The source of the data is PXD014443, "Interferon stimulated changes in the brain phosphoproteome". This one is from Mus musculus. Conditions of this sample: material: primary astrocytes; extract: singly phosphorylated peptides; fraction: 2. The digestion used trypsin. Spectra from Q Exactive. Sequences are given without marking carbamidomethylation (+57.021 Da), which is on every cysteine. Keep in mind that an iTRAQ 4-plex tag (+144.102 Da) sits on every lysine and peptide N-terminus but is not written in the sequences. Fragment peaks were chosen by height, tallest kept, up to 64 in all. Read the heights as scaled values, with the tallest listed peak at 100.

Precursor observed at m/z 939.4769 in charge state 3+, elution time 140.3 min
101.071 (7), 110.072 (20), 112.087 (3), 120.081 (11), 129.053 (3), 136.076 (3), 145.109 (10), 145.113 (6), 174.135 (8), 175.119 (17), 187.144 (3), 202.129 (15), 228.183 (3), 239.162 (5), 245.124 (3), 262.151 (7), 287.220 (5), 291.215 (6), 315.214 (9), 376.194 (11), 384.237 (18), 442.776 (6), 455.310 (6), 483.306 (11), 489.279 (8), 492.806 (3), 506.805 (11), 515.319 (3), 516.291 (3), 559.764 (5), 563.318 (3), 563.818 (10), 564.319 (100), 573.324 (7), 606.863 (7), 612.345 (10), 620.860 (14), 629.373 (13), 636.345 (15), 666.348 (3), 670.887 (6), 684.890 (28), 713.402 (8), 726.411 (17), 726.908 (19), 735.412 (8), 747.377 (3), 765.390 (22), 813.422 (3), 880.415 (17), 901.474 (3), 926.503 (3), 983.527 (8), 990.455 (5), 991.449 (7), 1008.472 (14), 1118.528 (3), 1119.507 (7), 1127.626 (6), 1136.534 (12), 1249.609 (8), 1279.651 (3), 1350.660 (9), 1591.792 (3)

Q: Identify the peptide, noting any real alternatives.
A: GLS[+79.9663]VEKQDLQTLQQDEFLNSR
Assignment confidence: 99%

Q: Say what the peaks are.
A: 101.071 -> imm Q, 112.087 -> imm R-NH3, 120.081 -> imm F, 145.109 -> whole tag, 174.135 -> a1, 175.119 -> y1, 202.129 -> b1, 245.124 -> y2-NH3, 262.151 -> y2, 287.220 -> a2, 315.214 -> b2, 376.194 -> y3, 384.237 -> b3-H3PO4, 442.776 -> b6-H3PO4++, 483.306 -> b4-H3PO4, 489.279 -> y4, 506.805 -> b7-H3PO4++, 516.291 -> internal KQD, 559.764 -> y9-H2O++, 564.319 -> b8-H3PO4++, 612.345 -> b5-H3PO4, 620.860 -> b9-H3PO4++, 629.373 -> internal VEKQ, 636.345 -> y5, 684.890 -> b10-H3PO4++, 735.412 -> b11-H3PO4++, 747.377 -> y6-H2O, 765.390 -> y6, 880.415 -> y7, 990.455 -> y8-H2O, 991.449 -> y8-NH3, 1008.472 -> y8, 1118.528 -> y9-H2O, 1119.507 -> y9-NH3, 1127.626 -> b8-H3PO4, 1136.534 -> y9, 1249.609 -> y10, 1350.660 -> y11, 1591.792 -> y13

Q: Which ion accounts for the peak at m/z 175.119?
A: Ion y1 is the peak at m/z 175.119: the last residue (R), charge 1+.

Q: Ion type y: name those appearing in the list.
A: y1, y2, y3, y4, y5, y6, y7, y8, y9, y10, y11 and y13.